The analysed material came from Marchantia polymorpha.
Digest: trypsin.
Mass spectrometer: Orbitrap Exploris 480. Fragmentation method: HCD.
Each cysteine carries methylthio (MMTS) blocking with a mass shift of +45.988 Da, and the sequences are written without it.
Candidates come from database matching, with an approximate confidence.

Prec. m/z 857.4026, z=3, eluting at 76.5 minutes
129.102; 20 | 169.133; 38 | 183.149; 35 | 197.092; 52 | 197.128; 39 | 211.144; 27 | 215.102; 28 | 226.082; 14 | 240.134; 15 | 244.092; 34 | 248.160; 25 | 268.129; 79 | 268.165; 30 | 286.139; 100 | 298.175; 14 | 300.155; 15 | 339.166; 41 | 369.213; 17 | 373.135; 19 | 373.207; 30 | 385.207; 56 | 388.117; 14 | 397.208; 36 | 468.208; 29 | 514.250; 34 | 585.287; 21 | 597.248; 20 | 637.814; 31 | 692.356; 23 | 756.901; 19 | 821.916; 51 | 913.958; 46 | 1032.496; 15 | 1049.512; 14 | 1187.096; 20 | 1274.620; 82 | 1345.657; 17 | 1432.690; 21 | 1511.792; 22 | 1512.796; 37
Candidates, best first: {"[Gln->pyro-Glu]-QLNEEM[Oxidation]PSPLSAPQEDISNKDTK": 0.99}
Monoisotopic mass: 2569.1854 Da; Share of listed intensity explained: 44%; Bond coverage: 11 of 22; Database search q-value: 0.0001; Source protein: Uncharacterized protein (AXG93_773s1860, A0A176WCI0); Neutral mass: 2569.186 Da
Explained peaks: 129.102 y(1)-H2O; 197.128 a(2); 248.160 y(2); 298.175 internal SPL; 339.166 b(3); 369.213 internal PLSA; 373.135 internal NEE; 385.207 internal SPLS; 468.208 b(4); 597.248 b(5); 637.814 y(11)++; 692.356 y(6); 821.916 y(15)++; 913.958 y(17)++; 1049.512 y(9); 1274.620 y(11); 1345.657 y(12); 1432.690 y(13)